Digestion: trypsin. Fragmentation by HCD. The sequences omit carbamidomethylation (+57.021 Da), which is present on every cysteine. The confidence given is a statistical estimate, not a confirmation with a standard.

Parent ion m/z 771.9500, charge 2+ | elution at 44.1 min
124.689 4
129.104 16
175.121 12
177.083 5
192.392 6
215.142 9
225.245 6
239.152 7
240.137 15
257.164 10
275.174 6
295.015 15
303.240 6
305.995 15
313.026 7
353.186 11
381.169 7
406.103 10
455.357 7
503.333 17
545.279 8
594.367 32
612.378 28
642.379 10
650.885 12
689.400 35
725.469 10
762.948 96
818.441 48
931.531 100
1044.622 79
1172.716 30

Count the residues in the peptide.
Peptide length = 13 residues.

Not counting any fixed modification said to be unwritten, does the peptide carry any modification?
No, none to report.

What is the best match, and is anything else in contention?
1. ELQKLIEADISKR (0.99)

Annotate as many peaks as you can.
- y1, 175.121
- a2, 215.142
- internal-QK, 257.164
- b3-H2O, 353.186
- y4, 503.333
- b5-H2O, 594.367
- b5, 612.378
- y11-NH3^2, 642.379
- y11^2, 650.885
- y6, 689.400
- b6, 725.469
- precursor-H2O^2, 762.948
- y7, 818.441
- y8, 931.531
- y9, 1044.622
- y10, 1172.716

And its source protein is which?
CDK5 regulatory subunit-associated protein 3 (CDK5RAP3, Q96JB5), residues 481 to 493.